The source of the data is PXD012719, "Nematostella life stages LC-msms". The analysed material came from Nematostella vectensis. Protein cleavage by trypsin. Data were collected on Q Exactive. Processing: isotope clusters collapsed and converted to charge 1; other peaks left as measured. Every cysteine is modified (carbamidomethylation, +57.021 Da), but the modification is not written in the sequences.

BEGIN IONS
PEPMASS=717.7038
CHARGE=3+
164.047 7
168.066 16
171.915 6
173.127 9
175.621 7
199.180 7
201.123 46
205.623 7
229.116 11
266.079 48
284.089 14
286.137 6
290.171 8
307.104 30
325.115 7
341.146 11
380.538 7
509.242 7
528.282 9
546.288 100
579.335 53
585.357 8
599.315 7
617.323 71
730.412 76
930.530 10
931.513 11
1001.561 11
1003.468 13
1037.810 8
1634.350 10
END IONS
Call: LDFSSPENLFASLIAPTSNK (90%)
PTMs: none
Elemental formula: C97H151N23O32
Precursor error: +0.0 ppm
Intensity explained: 58%
Bond coverage: 7 of 19
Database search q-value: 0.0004
From protein: Bifunctional lysine-specific demethylase and histidyl-hydroxylase (NEMVEDRAFT_v1g230798, A7SRW5)
Precursor neutral mass: 2150.090 Da
Order taken from the database: L1-D2, F3-L9, S12-L13, P16-K20
Matched peaks: 201.123 a2; 229.116 b2; 286.137 int(PTS); 341.146 int(PEN); 528.282 y5-H2O; 546.288 y5; 599.315 y6-H2O; 617.323 y6; 730.412 y7; 930.530 y9; 1001.561 y10; 1003.468 b9